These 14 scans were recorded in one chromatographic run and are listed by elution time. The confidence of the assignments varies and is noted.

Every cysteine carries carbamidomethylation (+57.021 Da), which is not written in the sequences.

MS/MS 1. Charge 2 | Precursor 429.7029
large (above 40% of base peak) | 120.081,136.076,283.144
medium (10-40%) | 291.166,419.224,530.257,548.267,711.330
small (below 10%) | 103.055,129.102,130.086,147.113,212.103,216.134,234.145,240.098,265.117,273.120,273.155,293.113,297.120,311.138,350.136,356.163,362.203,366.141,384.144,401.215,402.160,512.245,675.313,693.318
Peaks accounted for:
- y_1, 147.113
- y_2, 234.145
- y_3, 291.166
- y_4, 362.203
- y_5, 419.224
- y_6, 548.267
- y_7, 711.330
- b_2, 311.138
- y_1-H2O, 129.102
- y_1-NH3, 130.086
- y_2-H2O, 216.134
- y_3-H2O, 273.155
- y_5-H2O, 401.215
- y_6-H2O, 530.257
- y_7-H2O, 693.318
- a_2, 283.144
- internal YE-CO, 265.117
- internal GAGS, 273.120
- internal YE, 293.113
- internal YEG, 350.136
- immonium F, 120.081
- immonium Y, 136.076
Peptide matches: {"FYEGAGSK": "near certain, 99%"}
Elemental formula: C39H55N9O13; Matched intensity: 96%; Taxon: Mus musculus

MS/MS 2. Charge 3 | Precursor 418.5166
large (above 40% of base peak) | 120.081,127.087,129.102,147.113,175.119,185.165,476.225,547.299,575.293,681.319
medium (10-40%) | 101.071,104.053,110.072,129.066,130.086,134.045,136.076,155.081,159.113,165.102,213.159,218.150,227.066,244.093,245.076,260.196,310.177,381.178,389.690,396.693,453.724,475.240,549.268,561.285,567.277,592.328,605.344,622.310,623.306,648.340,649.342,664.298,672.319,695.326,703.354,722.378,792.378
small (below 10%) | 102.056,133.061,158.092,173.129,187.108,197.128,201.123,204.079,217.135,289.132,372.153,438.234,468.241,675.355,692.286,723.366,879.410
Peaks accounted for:
- y_1, 175.119
- y_3, 475.240
- y_5, 695.326
- y_6, 792.378
- y_6^2+, 396.693
- y_7, 879.410
- y_1-NH3, 158.092
- immonium Q, 101.071
- immonium M, 104.053
- immonium H, 110.072
- immonium Y, 136.076
Peptide matches: {"MDQSPGYYHR": "near certain, 99%"}
Elemental formula: C54H76N16O17S; Matched intensity: 18%; Taxon: Mus musculus

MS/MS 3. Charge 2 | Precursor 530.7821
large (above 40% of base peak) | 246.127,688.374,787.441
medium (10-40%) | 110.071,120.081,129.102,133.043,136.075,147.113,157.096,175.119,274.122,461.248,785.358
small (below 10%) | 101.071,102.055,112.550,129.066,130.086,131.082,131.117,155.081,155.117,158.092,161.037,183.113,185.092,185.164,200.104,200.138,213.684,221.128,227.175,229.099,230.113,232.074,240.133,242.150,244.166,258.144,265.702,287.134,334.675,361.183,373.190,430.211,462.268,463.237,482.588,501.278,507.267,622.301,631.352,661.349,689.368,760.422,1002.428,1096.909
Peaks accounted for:
- y_1, 175.119
- y_5, 461.248
- y_7, 631.352
- y_8, 688.374
- y_9, 787.441
- b_2, 274.122
- b_3, 373.190
- b_4, 430.211
- y_1-NH3, 158.092
- a_1, 133.043
- a_2, 246.127
- internal AG-CO, 101.071
- internal AG, 129.066
- internal VG-CO, 129.102
- internal VG, 157.096
- internal GAT, 230.113
- internal GGAT, 287.134
Peptide matches: {"CIVGVAGGATR": "near certain, 99%"}
Elemental formula: C43H77N15O14S; Matched intensity: 66%; Taxon: Mus musculus

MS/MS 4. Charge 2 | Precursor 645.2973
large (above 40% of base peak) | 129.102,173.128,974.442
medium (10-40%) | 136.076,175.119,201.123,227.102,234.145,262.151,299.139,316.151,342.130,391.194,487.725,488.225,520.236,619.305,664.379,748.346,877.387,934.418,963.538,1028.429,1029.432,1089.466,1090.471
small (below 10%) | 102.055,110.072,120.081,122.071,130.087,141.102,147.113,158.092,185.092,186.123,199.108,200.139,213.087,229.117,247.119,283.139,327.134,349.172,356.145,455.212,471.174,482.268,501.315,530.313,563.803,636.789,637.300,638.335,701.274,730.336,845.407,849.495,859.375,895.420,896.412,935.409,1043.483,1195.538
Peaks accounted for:
- y_3, 391.194
- y_4, 520.236
- y_5, 619.305
- y_6, 748.346
- y_7, 877.387
- y_8, 974.442
- y_8^2+, 487.725
- y_9, 1089.466
- b_2, 201.123
- b_3, 316.151
- y_6-H2O, 730.336
- y_7-H2O, 859.375
- a_2, 173.128
- precursor-NH3^2+, 636.789
- internal DPE, 342.130
- internal PEE, 356.145
- internal IDPE, 455.212
- internal DPEE, 471.174
- immonium E, 102.055
- y_8^2+ iso1, 488.225
- y_9 iso1, 1090.471
Peptide matches: {"SIDPEEVESRE": "near certain, 99%"}
Elemental formula: C52H84N14O24; Matched intensity: 49%

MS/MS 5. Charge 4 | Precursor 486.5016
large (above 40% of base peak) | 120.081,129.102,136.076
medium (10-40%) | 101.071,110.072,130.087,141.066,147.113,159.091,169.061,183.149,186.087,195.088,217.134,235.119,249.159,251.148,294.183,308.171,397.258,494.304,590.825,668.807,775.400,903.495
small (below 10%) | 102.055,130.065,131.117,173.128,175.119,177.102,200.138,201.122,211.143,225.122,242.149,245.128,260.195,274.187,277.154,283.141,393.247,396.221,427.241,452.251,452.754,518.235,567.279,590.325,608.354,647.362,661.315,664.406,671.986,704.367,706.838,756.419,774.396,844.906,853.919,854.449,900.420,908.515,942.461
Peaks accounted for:
- y_1, 147.113
- y_2, 294.183
- y_3, 393.247
- y_4, 494.304
- y_6, 664.406
- y_8, 908.515
- b_3, 308.171
- b_9^2+, 518.235
- b_12^2+, 668.807
- y_1-H2O, 129.102
- y_1-NH3, 130.087
- y_2-NH3, 277.154
- immonium Q, 101.071
- immonium H, 110.072
- immonium F, 120.081
Peptide matches: {"LGHVDQM[Oxidation]THPFGLTVFK": "near certain, 99%"}
Elemental formula: C89H135N23O24S; Matched intensity: 43%; Taxon: Mus musculus

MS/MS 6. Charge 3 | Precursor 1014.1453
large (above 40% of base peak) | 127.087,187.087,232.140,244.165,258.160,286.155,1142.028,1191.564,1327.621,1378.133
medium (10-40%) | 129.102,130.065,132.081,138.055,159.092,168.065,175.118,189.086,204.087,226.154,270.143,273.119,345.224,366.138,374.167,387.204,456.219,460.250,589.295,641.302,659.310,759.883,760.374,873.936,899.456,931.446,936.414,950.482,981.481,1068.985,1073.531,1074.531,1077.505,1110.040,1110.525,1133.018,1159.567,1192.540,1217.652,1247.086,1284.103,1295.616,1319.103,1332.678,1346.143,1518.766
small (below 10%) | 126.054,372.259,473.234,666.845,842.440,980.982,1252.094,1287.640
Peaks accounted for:
- y_2, 244.165
- y_3, 372.259
- y_10, 1217.652
- y_11, 1332.678
- y_11^2+, 666.845
- y_13, 1518.766
- y_13^2+, 759.883
- y_15^2+, 873.936
- y_16^2+, 931.446
- y_18^2+, 1077.505
- y_19^2+, 1142.028
- y_20^2+, 1191.564
- y_22^2+, 1284.103
- y_23^2+, 1327.621
- y_24^2+, 1378.133
- b_2, 286.155
- b_3, 387.204
- b_6, 659.310
- y_1-H2O, 129.102
- y_2-H2O, 226.154
- y_16-CH4SO^2+, 899.456
- y_18-NH3^2+, 1068.985
- y_19-H2O^2+, 1133.018
- y_20-CH4SO^2+, 1159.567
- y_21-NH3^2+, 1247.086
- y_22-CH4SO^2+, 1252.094
- y_23-CH4SO^2+, 1295.616
- y_23-NH3^2+, 1319.103
- y_24-CH4SO^2+, 1346.143
- b_4-H2O, 456.219
- b_6-H2O, 641.302
- a_2, 258.160
- internal TS, 189.086
- internal SGQ, 273.119
- internal TSGQ, 374.167
- immonium W, 159.092
Peptide matches: {"VWTSGQVEEYDLDADDINSRVEM[Oxidation]KPK": "near certain, 99%"}
Elemental formula: C130H202N34O48S; Matched intensity: 57%; Taxon: Mus musculus

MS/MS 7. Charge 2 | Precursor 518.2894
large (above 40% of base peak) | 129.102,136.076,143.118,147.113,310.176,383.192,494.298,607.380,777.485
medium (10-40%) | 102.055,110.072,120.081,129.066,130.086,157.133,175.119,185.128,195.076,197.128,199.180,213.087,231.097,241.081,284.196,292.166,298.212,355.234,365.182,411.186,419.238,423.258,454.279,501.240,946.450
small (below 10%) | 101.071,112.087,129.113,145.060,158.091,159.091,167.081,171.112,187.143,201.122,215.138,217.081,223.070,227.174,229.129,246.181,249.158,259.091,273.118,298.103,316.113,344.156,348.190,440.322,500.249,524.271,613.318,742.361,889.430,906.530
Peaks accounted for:
- y_1, 147.113
- y_2, 310.176
- y_3, 423.258
- y_4, 494.298
- y_5, 607.380
- y_7, 777.485
- y_8, 906.530
- b_2, 259.091
- b_3, 316.113
- b_6, 613.318
- y_1-H2O, 129.102
- y_1-NH3, 130.086
- y_2-H2O, 292.166
- b_2-H2O, 241.081
- b_3-H2O, 298.103
- b_4-H2O, 411.186
- b_5-H2O, 524.271
- a_1, 102.055
- a_2, 231.097
- internal GI-CO, 143.118
- internal LA-CO, 157.133
- internal GI, 171.112
- internal LA, 185.128
- internal IL-CO, 199.180
- internal IL, 227.174
- internal GIL, 284.196
- internal ILA, 298.212
- internal ALY, 348.190
- internal GILA, 355.234
- immonium Y, 136.076
Peptide matches: {"EEGILALYK": "near certain, 99%"}
Elemental formula: C48H78N10O15; Matched intensity: 67%; Taxon: Mus musculus

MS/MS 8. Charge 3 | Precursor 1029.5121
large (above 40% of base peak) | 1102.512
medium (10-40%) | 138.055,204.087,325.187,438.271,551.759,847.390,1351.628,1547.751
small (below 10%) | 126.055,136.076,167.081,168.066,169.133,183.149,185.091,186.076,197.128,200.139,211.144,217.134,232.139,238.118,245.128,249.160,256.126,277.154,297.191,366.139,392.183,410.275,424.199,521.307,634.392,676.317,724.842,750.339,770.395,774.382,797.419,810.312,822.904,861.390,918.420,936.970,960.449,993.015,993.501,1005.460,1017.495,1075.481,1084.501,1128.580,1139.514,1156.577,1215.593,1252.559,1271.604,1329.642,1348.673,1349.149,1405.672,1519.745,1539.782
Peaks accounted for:
- y_2, 232.139
- y_4^2+, 238.118
- y_7, 750.339
- y_8, 847.390
- y_8^2+, 424.199
- y_9, 918.420
- y_10, 1005.460
- y_11, 1102.512
- y_11^2+, 551.759
- y_12, 1215.593
- y_13, 1329.642
- y_15, 1539.782
- y_15^2+, 770.395
- y_26^2+, 1405.672
- b_2, 277.154
- b_3, 392.183
- b_8, 960.449
- b_10, 1252.559
- b_11, 1351.628
- b_11^2+, 676.317
- b_12^2+, 724.842
- b_13, 1547.751
- b_13^2+, 774.382
- b_14^2+, 822.904
- b_17^2+, 993.015
- y_11-H2O, 1084.501
- a_2, 249.160
- a_13, 1519.745
- internal PS-H2O, 167.081
- internal VP-CO, 169.133
- internal PL-CO, 183.149
- internal PS, 185.091
- internal VP, 197.128
- internal PL, 211.144
- internal PLN, 325.187
- internal PLNI, 438.271
- internal PVPLN, 521.307
- internal PVPLNI, 634.392
- immonium Y, 136.076
Peptide matches: {"IYDPNNSRYEVPVPLNIPSAPSSTNEGR": "near certain, 99%"}
Elemental formula: C134H208N38O46; Matched intensity: 76%; Taxon: Mus musculus

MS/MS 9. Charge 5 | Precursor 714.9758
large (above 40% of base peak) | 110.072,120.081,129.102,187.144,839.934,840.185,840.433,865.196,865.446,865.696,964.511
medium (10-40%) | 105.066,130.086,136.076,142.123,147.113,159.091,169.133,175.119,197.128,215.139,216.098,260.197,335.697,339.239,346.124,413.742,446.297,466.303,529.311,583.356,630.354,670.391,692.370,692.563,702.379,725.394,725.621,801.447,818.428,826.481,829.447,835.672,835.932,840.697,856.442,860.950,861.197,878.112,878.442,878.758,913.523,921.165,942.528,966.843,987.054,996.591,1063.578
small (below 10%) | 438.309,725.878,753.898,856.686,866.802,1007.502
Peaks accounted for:
- y_1, 147.113
- y_2, 260.197
- y_4, 446.297
- y_5, 583.356
- y_6, 670.391
- y_6^2+, 335.697
- y_8, 826.481
- y_8^2+, 413.742
- y_10, 996.591
- y_18^2+, 913.523
- y_19^2+, 987.054
- y_24^3+, 866.802
- y_25^3+, 921.165
- y_26^3+, 966.843
- b_2, 215.139
- b_23^3+, 878.112
- y_1-H2O, 129.102
- y_1-NH3, 130.086
- b_2-H2O, 197.128
- a_2, 187.144
- internal SEE, 346.124
- immonium H, 110.072
- immonium F, 120.081
- immonium Y, 136.076
- b_23^3+ iso1, 878.442
Peptide matches: {"ITSEELHYFVQNHFTSARMALVGLGVSHSVLK": "very likely, 90%"}
Elemental formula: C161H252N44O46S; Matched intensity: 39%; Taxon: Mus musculus
Probable second peptide in the scan: LGPVVYVLDLADR/2 at m/z 715.41, with y_1 175.119, b_5 466.303, y_6 702.379, y_7 801.447, y_8 964.511, y_9 1063.578

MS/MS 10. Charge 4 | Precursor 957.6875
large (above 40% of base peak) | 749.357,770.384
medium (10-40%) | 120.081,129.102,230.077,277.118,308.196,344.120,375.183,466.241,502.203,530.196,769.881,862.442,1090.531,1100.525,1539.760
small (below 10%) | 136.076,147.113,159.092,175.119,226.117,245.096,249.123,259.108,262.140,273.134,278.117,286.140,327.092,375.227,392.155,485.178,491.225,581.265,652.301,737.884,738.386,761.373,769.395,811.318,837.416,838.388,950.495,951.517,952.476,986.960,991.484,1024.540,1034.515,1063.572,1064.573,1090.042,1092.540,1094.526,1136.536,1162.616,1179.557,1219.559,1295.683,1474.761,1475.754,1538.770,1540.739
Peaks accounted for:
- y_1, 175.119
- y_3, 466.241
- y_4, 581.265
- y_5, 652.301
- y_6, 749.357
- y_6^2+, 375.183
- y_7, 862.442
- y_8, 991.484
- y_9, 1092.540
- y_10, 1179.557
- b_2, 230.077
- b_3, 344.120
- b_4, 530.196
- b_3-NH3, 327.092
- a_4, 502.203
- internal PPL, 308.196
- immonium F, 120.081
- immonium Y, 136.076
- immonium W, 159.092
Peptide matches: {"DNNWPPLPSWCPVKPCFYQDFSTEIPADYQR": "very likely, 90%"}
Elemental formula: C175H243N43O51S2; Matched intensity: 48%; Taxon: Mus musculus

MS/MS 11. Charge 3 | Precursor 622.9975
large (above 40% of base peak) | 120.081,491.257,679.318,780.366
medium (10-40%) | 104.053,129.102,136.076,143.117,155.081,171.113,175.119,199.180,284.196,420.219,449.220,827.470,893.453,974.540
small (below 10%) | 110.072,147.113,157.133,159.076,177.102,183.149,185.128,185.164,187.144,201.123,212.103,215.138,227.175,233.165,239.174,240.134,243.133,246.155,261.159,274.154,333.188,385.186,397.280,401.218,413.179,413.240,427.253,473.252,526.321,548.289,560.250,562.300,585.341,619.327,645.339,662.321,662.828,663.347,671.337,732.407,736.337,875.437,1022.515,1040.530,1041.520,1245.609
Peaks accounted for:
- y_1, 175.119
- y_2, 246.155
- y_3, 333.188
- y_4, 420.219
- y_5, 491.257
- y_7, 679.318
- y_8, 780.366
- y_9, 893.453
- y_10, 1040.530
- y_13^2+, 671.337
- b_2, 171.113
- b_3, 284.196
- b_4, 397.280
- b_5, 526.321
- b_8, 827.470
- b_9, 974.540
- y_5-H2O, 473.252
- y_9-H2O, 875.437
- y_10-H2O, 1022.515
- y_13-H2O^2+, 662.321
- y_13-NH3^2+, 662.828
- a_2, 143.117
- internal PG, 155.081
- internal AI-CO, 157.133
- internal TG, 159.076
- internal AI, 185.128
- internal LT-CO, 187.144
- internal II-CO, 199.180
- internal LT, 215.138
- internal II, 227.175
- internal FL-CO, 233.165
- internal IE, 243.133
- internal FL, 261.159
- internal AIIE, 427.253
- internal PGFF, 449.220
- internal PGFFL, 562.300
- internal PGFFLT, 663.347
- immonium M, 104.053
- immonium F, 120.081
Peptide matches: {"VAIIEPGFFLTGMASSAR": "near certain, 99%"}
Elemental formula: C85H135N21O24S; Matched intensity: 81%

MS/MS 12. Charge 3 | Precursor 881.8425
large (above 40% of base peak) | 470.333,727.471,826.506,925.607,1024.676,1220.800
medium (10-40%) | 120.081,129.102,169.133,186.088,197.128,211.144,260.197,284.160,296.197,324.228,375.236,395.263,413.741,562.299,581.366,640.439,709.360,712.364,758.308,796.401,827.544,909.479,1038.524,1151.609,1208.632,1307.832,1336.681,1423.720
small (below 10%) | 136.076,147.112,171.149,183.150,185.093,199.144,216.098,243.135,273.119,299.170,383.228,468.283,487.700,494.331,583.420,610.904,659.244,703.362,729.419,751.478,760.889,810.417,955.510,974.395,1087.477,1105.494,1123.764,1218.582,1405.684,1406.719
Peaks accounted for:
- y_1, 147.112
- y_2, 260.197
- y_4, 470.333
- y_5, 583.420
- y_6, 640.439
- y_7, 727.471
- y_9, 925.607
- y_10, 1024.676
- y_12, 1220.800
- y_12^2+, 610.904
- y_13, 1307.832
- b_5, 562.299
- b_6, 709.360
- b_7, 796.401
- b_8, 909.479
- b_9, 1038.524
- b_10, 1151.609
- b_11, 1208.632
- b_12, 1336.681
- b_13, 1423.720
- b_13^2+, 712.364
- b_14^2+, 760.889
- b_15^2+, 810.417
- y_1-H2O, 129.102
- b_13-H2O^2+, 703.362
- internal PV-CO, 169.133
- internal VV-CO, 171.149
- internal LP-CO, 183.150
- internal SP, 185.093
- internal GQ, 186.088
- internal PV, 197.128
- internal VV, 199.144
- internal LP, 211.144
- internal QS, 216.098
- internal LE, 243.135
- internal GQS, 273.119
- internal SPV, 284.160
- internal PVV, 296.197
- internal LGQ, 299.170
- internal LPL, 324.228
- internal SPVV, 383.228
- internal PVVV, 395.263
- internal PVVVV, 494.331
- internal PVVVVS, 581.366
- immonium F, 120.081
- immonium Y, 136.076
Peptide matches: {"KYGNVFSLELGQSPVVVVSGLPLIK": "near certain, 99%"}
Elemental formula: C124H203N29O34; Matched intensity: 78%; Taxon: Mus musculus

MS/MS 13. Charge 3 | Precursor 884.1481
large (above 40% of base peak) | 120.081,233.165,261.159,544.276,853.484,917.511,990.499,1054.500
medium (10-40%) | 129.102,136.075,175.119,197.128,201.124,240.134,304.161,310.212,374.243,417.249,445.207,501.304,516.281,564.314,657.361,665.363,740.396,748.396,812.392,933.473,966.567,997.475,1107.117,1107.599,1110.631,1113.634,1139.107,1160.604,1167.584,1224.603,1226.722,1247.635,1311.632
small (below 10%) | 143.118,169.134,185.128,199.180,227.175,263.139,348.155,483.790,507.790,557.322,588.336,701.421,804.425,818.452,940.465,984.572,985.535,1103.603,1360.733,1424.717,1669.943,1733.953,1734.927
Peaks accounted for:
- y_1, 175.119
- y_2, 304.161
- y_3, 417.249
- y_4, 564.314
- y_5, 665.363
- y_6, 812.392
- y_7, 940.465
- y_8, 997.475
- y_9, 1054.500
- y_10, 1167.584
- y_11, 1224.603
- y_12, 1311.632
- y_13, 1424.717
- y_21^2+, 1139.107
- b_2, 261.159
- b_3, 374.243
- b_7, 818.452
- b_8, 917.511
- b_10, 1113.634
- b_11, 1226.722
- y_6-CH4SO, 748.396
- y_8-CH4SO, 933.473
- y_9-CH4SO, 990.499
- y_11-CH4SO, 1160.604
- y_12-CH4SO, 1247.635
- a_2, 233.165
- internal VP-CO, 169.134
- internal VP, 197.128
- internal LL-CO, 199.180
- internal LS, 201.124
- internal LL, 227.175
- internal YV, 263.139
- internal PVI, 310.212
- internal PSY, 348.155
- internal PPSY, 445.207
- internal PPSYV, 544.276
- immonium F, 120.081
- immonium Y, 136.075
Peptide matches: {"FLLPPSYVPVILSGLGGQM[Oxidation]TFIER": "near certain, 99%"}
Elemental formula: C125H196N28O33S; Matched intensity: 75%

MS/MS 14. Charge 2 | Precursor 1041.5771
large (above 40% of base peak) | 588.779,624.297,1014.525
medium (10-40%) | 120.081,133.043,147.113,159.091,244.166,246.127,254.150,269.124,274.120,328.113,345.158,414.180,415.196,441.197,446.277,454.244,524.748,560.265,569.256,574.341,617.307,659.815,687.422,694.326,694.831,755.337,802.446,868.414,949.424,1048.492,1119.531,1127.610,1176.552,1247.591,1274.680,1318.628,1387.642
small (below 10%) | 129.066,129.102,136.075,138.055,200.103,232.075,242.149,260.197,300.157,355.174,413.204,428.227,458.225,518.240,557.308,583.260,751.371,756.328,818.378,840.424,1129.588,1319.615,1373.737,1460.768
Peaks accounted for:
- y_1, 147.113
- y_2, 244.166
- b_3, 415.196
- y_1-H2O, 129.102
- b_5-H2O, 583.260
- a_2, 274.120
- immonium W, 159.091
Peptide matches: {"DWLADINDITILLTQIPK": "toss-up, 60%"}
Probable second peptide in the scan: YPWAVSNMVAGAACLASVFIPDDLQWLK/3 at m/z 1041.52, with y_2 260.197, y_3 446.277, b_4 518.240, b_5 617.307, y_5 687.422, y_6 802.446, b_7 818.378, b_8 949.424, y_8 1014.525, b_9 1048.492, b_10 1119.531, y_9 1127.610, b_11 1176.552, b_12 1247.591, y_10 1274.680, b_13 1318.628, y_11 1373.737

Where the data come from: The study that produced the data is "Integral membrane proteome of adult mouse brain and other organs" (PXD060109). This one is from Mus musculus. Sample conditions: genotype: wild type; material: kidney; extract: integral membrane fraction (carbonate-extracted); time: adult. The proteins had been digested by trypsin.